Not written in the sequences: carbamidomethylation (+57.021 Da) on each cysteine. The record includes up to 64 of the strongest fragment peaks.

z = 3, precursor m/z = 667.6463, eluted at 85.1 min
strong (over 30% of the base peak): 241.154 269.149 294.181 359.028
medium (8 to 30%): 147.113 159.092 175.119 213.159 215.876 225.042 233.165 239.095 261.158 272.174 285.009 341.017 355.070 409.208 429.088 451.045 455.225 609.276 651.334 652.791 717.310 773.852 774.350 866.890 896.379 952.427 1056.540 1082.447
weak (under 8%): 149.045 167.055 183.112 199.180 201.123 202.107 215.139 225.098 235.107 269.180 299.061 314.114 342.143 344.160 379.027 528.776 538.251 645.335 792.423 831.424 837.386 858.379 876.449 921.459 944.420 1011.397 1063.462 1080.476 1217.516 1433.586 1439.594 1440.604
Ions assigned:
147.113 y1+
294.181 y2+
409.208 y3+
538.251 y4+
651.334 y5+
837.386 y7+
952.427 y8+
1080.476 y9+
609.276 y10++
652.791 y11++
717.310 y12++
773.852 y13++
866.890 y14++
269.149 b2+
455.225 b3+
921.459 b7+
1063.462 y9-NH3+
858.379 y14-NH3++
241.154 a2+
225.098 internal-SH
159.092 Imm-W
774.350 y13++ isotope
Best candidate: (+26.02)-IEWLESHQDADIEDFK (fair)
Observed mass: 1999.917 Da

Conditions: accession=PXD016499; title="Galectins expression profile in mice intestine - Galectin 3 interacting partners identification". Derived from Mus musculus. Sample conditions: strain: C57BL/6; material: jejunum enterocytes. Cleavage enzyme: trypsin. The experiment used HCD for fragmentation.